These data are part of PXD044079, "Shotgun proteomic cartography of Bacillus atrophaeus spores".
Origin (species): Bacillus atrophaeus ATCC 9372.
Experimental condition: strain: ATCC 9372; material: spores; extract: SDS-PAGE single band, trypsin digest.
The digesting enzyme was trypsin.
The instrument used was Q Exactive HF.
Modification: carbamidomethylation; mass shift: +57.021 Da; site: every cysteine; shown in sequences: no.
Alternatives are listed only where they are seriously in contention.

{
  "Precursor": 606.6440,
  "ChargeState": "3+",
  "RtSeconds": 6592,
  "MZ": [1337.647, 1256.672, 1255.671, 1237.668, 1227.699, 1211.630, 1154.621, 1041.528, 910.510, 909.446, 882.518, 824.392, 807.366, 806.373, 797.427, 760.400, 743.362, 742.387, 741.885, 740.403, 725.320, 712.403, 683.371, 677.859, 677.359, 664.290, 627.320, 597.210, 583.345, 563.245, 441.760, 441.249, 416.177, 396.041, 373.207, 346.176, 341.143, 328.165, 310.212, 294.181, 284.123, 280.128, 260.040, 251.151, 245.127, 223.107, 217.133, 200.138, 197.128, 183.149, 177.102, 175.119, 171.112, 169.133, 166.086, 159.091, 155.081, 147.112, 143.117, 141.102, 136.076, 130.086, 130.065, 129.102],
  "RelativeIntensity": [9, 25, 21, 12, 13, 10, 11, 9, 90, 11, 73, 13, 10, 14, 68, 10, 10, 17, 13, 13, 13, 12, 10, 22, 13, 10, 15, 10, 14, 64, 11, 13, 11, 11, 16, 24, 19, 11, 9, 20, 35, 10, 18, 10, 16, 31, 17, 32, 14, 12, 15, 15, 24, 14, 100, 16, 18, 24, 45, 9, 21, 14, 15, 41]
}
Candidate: AVENRLNIPFTPGEGGF
Match confidence: 99%
Modified residues: none
Molecular formula: C82H124N22O25
Precursor error: -0.3 ppm
Intensity explained: 51%
Bond coverage: 9 of 16
Order not shown by the fragments: A1-V2, E3-L6, P9-F10, P12-E14
Ions assigned: 166.086 y1, 910.510 b8, 882.518 a8, 797.427 b7, 563.245 y6, 143.117 a2, 284.123 int. PGE, 223.107 y2, 1256.672 b11 13C, 171.112 b2, 346.176 int. PFT, 1255.671 b11, 341.143 int. PGEG, 1237.668 b11-H2O, 328.165 int. PFT-H2O, 1154.621 b10, 664.290 y7, 683.371 b6, 280.128 y3